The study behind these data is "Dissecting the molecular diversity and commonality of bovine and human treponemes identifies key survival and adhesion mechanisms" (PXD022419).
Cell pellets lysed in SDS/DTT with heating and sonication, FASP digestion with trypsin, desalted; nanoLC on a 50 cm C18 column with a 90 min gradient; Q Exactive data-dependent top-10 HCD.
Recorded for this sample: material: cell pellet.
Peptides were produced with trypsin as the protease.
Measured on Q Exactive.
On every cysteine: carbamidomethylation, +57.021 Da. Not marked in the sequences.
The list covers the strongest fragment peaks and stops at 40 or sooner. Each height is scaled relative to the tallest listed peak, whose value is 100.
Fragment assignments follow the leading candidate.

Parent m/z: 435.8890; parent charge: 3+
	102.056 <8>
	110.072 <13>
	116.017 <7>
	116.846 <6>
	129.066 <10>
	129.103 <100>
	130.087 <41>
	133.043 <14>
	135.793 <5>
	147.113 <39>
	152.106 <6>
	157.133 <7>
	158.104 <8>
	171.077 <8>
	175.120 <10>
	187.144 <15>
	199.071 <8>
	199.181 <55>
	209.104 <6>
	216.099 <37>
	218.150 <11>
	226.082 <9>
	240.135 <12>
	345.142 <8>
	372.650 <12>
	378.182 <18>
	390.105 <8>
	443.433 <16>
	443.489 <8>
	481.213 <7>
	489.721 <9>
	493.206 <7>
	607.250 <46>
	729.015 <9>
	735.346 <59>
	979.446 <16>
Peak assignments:
- 147.113: y1 +K
- 218.150: y2 +A
- 378.182: y3 +C
- 493.206: y4 +D
- 607.250: y5 +N
- 735.346: y6 +K
- 489.721: y8^2+ +NE
- 129.103: y1-H2O
- 130.087: y1-NH3
- 199.181: a2
- 216.099: TN internal
- 345.142: TNE internal
- 390.105: NDC internal
- 102.056: Imm-E
- 133.043: Imm-C(cam)
Proposed peptides:
* ILTNEKNDCAK (confidence 0.99)
Modified residues: only the fixed ones; Chemical formula: C53H92N16O20S; Monoisotopic mass: 1304.6395 Da; Share of listed intensity explained: 70%; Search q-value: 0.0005; Protein match: Molybdopterin adenylyltransferase (mog, A0A0B7GRT1); Observed mass: 1304.645 Da; Order not fixed by the main ion series: I1-T3, N4-E5